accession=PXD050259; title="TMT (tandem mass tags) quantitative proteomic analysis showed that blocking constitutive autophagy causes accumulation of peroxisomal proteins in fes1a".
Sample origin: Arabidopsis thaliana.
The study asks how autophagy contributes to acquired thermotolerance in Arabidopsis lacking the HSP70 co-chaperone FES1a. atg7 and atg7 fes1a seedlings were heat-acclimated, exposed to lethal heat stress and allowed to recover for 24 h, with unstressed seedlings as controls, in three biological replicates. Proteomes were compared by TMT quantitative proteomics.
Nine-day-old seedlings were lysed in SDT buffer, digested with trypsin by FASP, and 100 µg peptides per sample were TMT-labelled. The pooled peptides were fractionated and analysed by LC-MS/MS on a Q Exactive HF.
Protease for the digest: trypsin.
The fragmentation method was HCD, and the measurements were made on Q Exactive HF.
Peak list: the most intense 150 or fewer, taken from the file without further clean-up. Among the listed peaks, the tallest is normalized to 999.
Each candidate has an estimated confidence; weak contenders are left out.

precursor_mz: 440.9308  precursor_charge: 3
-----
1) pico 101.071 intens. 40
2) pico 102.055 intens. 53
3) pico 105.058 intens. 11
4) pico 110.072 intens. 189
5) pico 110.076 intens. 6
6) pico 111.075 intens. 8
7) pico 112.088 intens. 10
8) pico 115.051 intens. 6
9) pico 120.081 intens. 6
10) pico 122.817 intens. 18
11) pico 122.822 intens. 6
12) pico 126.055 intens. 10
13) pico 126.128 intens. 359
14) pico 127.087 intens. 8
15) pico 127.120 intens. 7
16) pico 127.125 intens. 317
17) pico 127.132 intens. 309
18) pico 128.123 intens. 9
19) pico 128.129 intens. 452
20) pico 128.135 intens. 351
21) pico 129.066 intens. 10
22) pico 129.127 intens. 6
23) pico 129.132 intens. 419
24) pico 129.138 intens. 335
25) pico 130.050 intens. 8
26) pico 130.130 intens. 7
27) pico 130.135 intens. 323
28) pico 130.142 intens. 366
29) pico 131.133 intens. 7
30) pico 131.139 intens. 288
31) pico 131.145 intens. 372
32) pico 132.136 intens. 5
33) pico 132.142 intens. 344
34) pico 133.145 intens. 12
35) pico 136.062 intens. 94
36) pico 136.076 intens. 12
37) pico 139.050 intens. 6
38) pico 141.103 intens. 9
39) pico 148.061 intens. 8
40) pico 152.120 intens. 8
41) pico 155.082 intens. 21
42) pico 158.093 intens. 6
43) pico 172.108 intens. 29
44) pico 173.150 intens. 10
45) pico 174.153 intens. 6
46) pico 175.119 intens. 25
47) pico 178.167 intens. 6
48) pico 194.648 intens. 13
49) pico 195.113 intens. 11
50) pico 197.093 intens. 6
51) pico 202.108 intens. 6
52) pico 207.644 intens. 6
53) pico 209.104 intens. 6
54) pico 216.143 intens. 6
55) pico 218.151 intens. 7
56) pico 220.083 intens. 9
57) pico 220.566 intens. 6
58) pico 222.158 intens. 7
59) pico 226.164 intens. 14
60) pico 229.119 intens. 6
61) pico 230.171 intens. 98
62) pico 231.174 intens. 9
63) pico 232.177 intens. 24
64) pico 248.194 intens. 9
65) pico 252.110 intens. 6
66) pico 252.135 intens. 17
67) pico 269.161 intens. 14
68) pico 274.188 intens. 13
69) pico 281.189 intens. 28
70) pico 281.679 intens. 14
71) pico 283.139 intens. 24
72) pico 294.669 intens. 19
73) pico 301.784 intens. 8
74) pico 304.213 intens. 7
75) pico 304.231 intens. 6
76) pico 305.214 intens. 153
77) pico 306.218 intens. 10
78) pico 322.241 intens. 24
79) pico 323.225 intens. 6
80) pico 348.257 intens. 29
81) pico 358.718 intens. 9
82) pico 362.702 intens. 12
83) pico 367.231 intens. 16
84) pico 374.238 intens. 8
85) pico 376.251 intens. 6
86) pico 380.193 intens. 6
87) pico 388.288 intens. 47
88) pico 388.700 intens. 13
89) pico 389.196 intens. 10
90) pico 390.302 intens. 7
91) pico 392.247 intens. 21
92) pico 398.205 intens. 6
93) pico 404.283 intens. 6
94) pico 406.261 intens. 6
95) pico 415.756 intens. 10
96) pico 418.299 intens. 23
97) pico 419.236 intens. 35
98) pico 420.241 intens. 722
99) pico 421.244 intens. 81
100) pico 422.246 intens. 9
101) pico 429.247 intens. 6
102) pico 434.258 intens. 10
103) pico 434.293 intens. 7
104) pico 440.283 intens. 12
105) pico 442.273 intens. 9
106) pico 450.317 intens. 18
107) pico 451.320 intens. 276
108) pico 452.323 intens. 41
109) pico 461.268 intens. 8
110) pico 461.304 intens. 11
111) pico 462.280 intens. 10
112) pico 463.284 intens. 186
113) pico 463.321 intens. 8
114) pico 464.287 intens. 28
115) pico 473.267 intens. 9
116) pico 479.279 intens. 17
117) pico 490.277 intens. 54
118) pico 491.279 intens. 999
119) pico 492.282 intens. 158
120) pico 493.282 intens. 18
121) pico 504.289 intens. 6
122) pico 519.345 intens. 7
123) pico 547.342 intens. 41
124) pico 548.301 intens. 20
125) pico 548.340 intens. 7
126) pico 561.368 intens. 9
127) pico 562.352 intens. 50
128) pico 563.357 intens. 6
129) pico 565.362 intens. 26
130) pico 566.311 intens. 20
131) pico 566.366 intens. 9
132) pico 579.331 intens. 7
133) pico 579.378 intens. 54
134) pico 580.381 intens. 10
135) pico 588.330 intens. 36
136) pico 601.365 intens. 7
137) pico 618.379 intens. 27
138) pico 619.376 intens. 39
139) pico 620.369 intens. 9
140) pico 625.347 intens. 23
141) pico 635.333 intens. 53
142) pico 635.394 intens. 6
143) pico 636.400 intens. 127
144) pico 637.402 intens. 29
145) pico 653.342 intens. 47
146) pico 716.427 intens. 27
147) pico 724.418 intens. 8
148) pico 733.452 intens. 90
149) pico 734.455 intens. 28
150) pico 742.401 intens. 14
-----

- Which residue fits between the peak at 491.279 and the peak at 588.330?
  Gap: 97.051 | Match: proline (P) | Residue mass: 97.053

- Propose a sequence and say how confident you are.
  [+304.2071]-DAPPGQK[+304.2071]
How sure: 99%

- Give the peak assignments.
  y1 +K[+304.2071] 451.320
y1++ 226.164
y2 +Q 579.378
y3 +G 636.400
y4 +P 733.452
y4++ 367.231
y5++ +P 415.756
b1 +[+304.2071]-D 420.241
b2 +A 491.279
b3 +P 588.330
b5 +PG 742.401
y1-NH3 434.293
y2-H2O 561.368
y2-NH3 562.352
y2-NH3++ 281.679
y3-NH3 619.376
y4-NH3 716.427
y4-NH3++ 358.718
b2-H2O 473.267
a1 392.247
a2 463.284
internal PG-CO 127.087
internal PG 155.082
internal PP 195.113
internal PPG 252.135
internal PGQ 283.139
internal PPGQ 380.193
immonium Q 101.071
tag ion 305.214
reporter 126.128
reporter 127.120
reporter 127.125
reporter 127.132
reporter 128.123
reporter 128.129
reporter 128.135
reporter 129.127
reporter 129.132
reporter 129.138
reporter 130.130
reporter 130.135
reporter 130.142
reporter 131.133
reporter 131.139
reporter 131.145
reporter 132.136
reporter 132.142
reporter 133.145
tag ion isotope 306.218
b1 isotope 421.244
b1 2nd isotope 422.246
y1 isotope 452.323
a2 isotope 464.287
b2 isotope 492.282
b2 2nd isotope 493.282
y2-NH3 isotope 563.357
y2 isotope 580.381
y3 isotope 637.402
y4 isotope 734.455

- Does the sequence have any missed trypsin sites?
  Missed sites: 0.

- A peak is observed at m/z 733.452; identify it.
  The ion observed at m/z 733.452 is y4. It represents the last 4 residues (PGQK), charge 1+.

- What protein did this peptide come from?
  Large ribosomal subunit protein uL2z (RPL8A, P46286), residues 228 to 234.